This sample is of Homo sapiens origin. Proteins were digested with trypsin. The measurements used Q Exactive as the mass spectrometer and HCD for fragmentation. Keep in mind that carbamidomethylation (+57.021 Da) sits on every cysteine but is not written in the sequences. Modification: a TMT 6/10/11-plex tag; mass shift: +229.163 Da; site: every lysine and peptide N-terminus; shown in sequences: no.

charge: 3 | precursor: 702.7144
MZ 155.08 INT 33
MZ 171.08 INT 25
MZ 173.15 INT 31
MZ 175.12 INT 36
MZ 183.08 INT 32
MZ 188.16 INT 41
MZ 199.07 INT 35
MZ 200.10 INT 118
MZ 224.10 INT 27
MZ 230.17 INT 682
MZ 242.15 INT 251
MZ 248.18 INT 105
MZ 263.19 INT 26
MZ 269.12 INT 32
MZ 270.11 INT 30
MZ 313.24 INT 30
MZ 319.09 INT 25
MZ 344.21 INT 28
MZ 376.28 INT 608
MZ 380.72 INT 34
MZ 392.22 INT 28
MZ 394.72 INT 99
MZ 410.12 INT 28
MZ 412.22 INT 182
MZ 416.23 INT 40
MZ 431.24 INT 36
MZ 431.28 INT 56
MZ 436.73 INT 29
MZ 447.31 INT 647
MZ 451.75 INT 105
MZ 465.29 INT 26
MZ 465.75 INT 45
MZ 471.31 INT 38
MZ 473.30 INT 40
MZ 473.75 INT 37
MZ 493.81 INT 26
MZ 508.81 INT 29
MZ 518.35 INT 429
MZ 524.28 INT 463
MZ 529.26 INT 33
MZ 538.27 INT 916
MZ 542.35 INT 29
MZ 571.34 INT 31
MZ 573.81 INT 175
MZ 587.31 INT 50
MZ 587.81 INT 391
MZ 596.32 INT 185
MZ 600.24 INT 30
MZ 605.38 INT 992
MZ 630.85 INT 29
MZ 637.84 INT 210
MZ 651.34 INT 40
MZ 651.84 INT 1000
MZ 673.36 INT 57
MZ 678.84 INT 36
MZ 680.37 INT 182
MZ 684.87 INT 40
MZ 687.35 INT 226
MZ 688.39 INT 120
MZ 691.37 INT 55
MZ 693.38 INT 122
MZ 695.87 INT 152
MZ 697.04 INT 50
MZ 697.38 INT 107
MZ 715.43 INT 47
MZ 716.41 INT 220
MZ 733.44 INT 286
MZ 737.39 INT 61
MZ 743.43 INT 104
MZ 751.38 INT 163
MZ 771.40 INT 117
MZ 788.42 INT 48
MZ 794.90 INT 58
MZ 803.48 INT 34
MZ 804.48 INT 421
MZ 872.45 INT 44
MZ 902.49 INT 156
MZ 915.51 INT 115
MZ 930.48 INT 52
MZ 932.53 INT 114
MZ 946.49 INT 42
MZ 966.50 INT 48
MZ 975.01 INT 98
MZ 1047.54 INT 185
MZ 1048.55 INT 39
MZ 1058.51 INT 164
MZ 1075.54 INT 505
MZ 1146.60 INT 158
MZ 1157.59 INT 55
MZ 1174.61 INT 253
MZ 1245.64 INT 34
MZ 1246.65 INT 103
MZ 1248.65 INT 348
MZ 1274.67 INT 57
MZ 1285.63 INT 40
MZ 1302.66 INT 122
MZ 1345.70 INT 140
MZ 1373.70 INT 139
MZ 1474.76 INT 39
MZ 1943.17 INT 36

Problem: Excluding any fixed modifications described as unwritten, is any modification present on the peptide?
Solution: No modifications to list.

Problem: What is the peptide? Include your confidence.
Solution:
  SRWETGEVQAQSAAK 0.99

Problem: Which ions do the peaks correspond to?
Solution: QA internal 200.10, whole tag 230.17, y1 376.28, b4++ 394.72, b5-NH3++ 436.73, y2 447.31, b2 473.30, b6++ 473.75, y3 518.35, b7-H2O++ 529.26, b7++ 538.27, b8++ 587.81, y4 605.38, b9++ 651.84, b10-NH3++ 678.84, b10++ 687.35, precursor-NH3+++ 697.04, precursor-NH3+++ 13C 697.38, y5-H2O 715.43, y5-NH3 716.41, y5 733.44, b11++ 751.38, b4-NH3 771.40, b4 788.42, b12++ 794.90, y6 804.48, b5-NH3 872.45, y7-NH3 915.51, y7 932.53, b6 946.49, a7 1047.54, b7-NH3 1058.51, b7 1075.54, a8 1146.60, b8-NH3 1157.59, b8 1174.61, a9 1274.67, b9-NH3 1285.63, b9 1302.66, a10 1345.70, b10 1373.70

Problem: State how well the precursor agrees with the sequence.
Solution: Since the calculated m/z is 702.7163, the error works out to -2.7 ppm.

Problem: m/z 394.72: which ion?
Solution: The peak at m/z 394.72 is b4++: the first 4 residues (SRWE), charge 2+.

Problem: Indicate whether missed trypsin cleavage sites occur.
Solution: The count is 1, after R2.